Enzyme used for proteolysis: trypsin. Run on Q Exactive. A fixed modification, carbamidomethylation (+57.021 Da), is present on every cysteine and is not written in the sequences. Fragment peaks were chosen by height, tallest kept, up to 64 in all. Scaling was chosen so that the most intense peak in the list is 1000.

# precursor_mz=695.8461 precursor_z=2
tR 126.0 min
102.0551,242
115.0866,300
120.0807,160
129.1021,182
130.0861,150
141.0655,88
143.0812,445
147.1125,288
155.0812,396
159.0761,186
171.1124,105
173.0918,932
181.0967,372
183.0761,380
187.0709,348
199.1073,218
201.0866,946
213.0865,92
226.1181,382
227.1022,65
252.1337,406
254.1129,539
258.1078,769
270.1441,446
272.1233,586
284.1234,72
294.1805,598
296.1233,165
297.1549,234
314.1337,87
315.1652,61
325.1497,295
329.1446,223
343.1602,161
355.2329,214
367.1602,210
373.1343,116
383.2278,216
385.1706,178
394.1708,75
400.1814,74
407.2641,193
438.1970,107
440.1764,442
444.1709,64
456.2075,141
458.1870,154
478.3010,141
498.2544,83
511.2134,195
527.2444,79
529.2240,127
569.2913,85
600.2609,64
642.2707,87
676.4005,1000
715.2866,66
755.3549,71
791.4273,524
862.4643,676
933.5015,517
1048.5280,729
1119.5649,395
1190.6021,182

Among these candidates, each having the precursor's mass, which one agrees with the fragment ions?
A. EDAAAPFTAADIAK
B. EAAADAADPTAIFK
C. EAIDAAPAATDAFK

B (EAAADAADPTAIFK).

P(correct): 99%
Fragment annotation:
* 676.4005 = y6
* 201.0866 = b2
* 173.0918 = a2
* 258.1078 = int. AAD
* 1048.5280 = y10
* 862.4643 = y8
* 294.1805 = y2
* 272.1233 = b3
* 254.1129 = b3-18
* 791.4273 = y7
* 933.5015 = y9
* 270.1441 = int. PTA
* 143.0812 = int. AA
* 440.1764 = b5-18
* 252.1337 = int. PTA-18
* 1119.5649 = y11
* 183.0761 = b2-18
* 181.0967 = int. PT-18
* 187.0709 = int. AD
* 115.0866 = int. AA-28
* 325.1497 = b4-18
* 147.1125 = y1
* 102.0551 = a1
* 329.1446 = int. AAAD
* 199.1073 = int. PT
* 383.2278 = int. PTAI
* 511.2134 = b6-18
* 407.2641 = y3
* 159.0761 = int. AD-28
* 1190.6021 = y12
* 129.1021 = y1-18
* 385.1706 = int. ADPT
* 296.1233 = int. DPT-18
* 343.1602 = b4
* 120.0807 = Imm-F
* 458.1870 = b5
* 130.0861 = y1-17
* 478.3010 = y4
* 529.2240 = b6
* 373.1343 = int. DAAD
* 171.1124 = int. PT-28
* 213.0865 = int. DP
* 314.1337 = int. DPT
* 284.1234 = int. ADP
* 715.2866 = b8
* 600.2609 = b7
* 315.1652 = a4